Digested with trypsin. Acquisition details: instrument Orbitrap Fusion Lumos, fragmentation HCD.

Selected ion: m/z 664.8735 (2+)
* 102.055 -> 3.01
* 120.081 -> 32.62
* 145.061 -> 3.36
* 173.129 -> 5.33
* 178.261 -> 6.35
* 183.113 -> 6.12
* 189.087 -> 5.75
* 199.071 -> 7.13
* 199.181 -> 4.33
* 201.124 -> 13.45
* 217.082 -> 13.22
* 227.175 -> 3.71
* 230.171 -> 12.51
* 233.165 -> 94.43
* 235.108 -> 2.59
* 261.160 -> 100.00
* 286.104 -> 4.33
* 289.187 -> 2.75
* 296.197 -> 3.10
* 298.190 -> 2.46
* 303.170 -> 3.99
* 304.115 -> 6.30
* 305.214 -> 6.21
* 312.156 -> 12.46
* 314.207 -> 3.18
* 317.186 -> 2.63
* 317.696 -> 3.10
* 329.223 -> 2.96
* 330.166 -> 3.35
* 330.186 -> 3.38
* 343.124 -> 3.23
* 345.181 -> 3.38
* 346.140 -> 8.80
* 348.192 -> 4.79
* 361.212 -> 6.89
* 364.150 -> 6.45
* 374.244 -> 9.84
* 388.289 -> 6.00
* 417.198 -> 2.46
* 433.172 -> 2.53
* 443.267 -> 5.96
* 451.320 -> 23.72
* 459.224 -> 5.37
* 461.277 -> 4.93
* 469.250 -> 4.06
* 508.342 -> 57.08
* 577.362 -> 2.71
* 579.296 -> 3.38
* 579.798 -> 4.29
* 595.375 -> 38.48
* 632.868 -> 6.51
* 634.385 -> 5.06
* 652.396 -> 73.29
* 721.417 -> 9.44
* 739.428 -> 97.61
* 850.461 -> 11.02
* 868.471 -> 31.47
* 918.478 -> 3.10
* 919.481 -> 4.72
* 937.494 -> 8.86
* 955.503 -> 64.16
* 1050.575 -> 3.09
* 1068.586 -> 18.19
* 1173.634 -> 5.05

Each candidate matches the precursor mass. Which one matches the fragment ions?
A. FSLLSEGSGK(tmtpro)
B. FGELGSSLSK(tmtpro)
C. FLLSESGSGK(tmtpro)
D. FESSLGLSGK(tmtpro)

FLLSESGSGK(tmtpro) (C).

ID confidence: 99%
Marked peaks: 261.160 (b_2) | 739.428 (y_5) | 233.165 (a_2) | 652.396 (y_4) | 955.503 (y_7) | 508.342 (y_2) | 595.375 (y_3) | 120.081 (immonium F) | 868.471 (y_6) | 451.320 (y_1) | 1068.586 (y_8) | 201.124 (internal LS) | 217.082 (internal SE) | 312.156 (internal LSE-H2O) | 850.461 (y_6-H2O) | 374.244 (b_3) | 721.417 (y_5-H2O) | 937.494 (y_7-H2O) | 199.071 (internal SE-H2O) | 361.212 (y_5-H2O^2) | 304.115 (internal SES) | 305.214 (whole tag) | 183.113 (internal LS-H2O) | 443.267 (b_4-H2O) | 189.087 (internal SE-CO) | 173.129 (internal LS-CO) | 634.385 (y_4-H2O) | 461.277 (b_4) | 199.181 (internal LL-CO) | 286.104 (internal SES-H2O) | 469.250 (y_7-H2O^2) | 227.175 (internal LL) | 145.061 (internal SG) | 330.166 (internal LSE) | 314.207 (internal LLS) | 296.197 (internal LLS-H2O) | 1050.575 (y_8-H2O) | 102.055 (immonium E) | 577.362 (y_3-H2O) | 417.198 (internal LSES)